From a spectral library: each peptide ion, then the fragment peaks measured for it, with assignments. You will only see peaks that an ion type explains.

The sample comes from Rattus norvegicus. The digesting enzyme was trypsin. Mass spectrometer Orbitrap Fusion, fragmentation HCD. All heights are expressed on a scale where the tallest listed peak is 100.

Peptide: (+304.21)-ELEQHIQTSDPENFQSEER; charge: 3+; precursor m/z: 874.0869
175.119	14	y1
223.155	8	internal HI-CO
227.103	4	internal PE
242.150	4	internal IQ
251.150	5	internal HI
266.125	3	internal QH
304.162	13	y2
341.146	6	internal PEN
379.209	4	internal QHI
406.262	3	a1
434.257	21	b1
462.248	5	b5-H2O^2
462.741	3	b5-NH3^2
471.254	65	b5^2
488.214	3	internal PENF
519.346	2	a2
520.236	6	y4
527.796	12	b6^2
547.341	20	b2
591.826	11	b7^2
616.272	2	internal PENFQ
633.344	4	b8-H2O^2
648.295	4	y5
648.389	4	a3
676.384	43	b3
734.871	2	b10-NH3^2
743.379	7	b10^2
776.447	11	a4
786.432	2	b4-H2O
795.363	5	y6
804.442	100	b4
909.407	12	y7
913.506	5	a5
941.501	10	b5
1038.449	3	y8
1054.585	2	b6
1117.491	3	y9-H2O
1118.479	5	y9-NH3
1135.501	79	y9
1250.527	3	y10
1337.561	5	y11
1438.609	7	y12
1439.611	8	y12 M+1
1549.647	6	y13-NH3
1566.666	6	y13
1567.668	7	y13 M+1
Probability correct: 99%

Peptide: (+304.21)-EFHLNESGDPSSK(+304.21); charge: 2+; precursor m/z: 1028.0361
251.150	3	internal HL
285.135	6	internal FH
305.214	14	tag ion
398.219	3	internal FHL
406.262	7	a1
434.257	40	b1
451.320	17	y1
538.352	16	y2
553.330	8	a2
581.325	25	b2
625.383	5	y3
690.389	25	a3
704.426	5	y4-H2O
718.384	51	b3
722.436	100	y4
737.875	3	y11^2
803.473	6	a4
831.468	18	b4
837.463	2	y5
894.485	4	y6
917.516	3	a5
945.510	15	b5
981.516	8	y7
1019.028	6	prec-H2O^2
1046.555	4	a6
1074.551	11	b6
1092.545	3	y8-H2O
1110.559	6	y8
1161.583	3	b7
1218.605	3	b8
1224.601	7	y9
1315.620	4	b9-H2O
1316.610	4	b9-NH3
1333.633	39	b9
1337.685	3	y10
1474.740	3	y11
Probability correct: 99%

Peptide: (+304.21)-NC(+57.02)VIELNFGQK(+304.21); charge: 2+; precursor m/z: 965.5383
243.134	4	internal IE
260.106	8	internal C(+57.02)V
305.214	44	tag ion
391.263	8	a1
419.257	54	b1
451.320	73	y1
551.293	29	a2
562.352	9	y2-NH3
579.288	76	b2
579.379	15	y2
619.373	5	y3-NH3
636.400	66	y3
650.361	50	a3
661.330	5	b3-NH3
678.356	100	b3
763.445	10	a4
774.414	5	b4-NH3
783.468	49	y4
791.440	79	b4
880.486	8	y5-NH3
892.487	12	a5
897.511	45	y5
920.483	96	b5
957.026	10	prec-NH3^2
1005.571	7	a6
1010.595	27	y6
1033.567	44	b6
1119.615	5	a7
1121.628	4	y7-H2O
1139.637	25	y7
1147.609	29	b7
1252.723	13	y8
1266.686	4	a8
1294.679	14	b8
1351.700	8	b9
1351.794	4	y9
Probability correct: 99%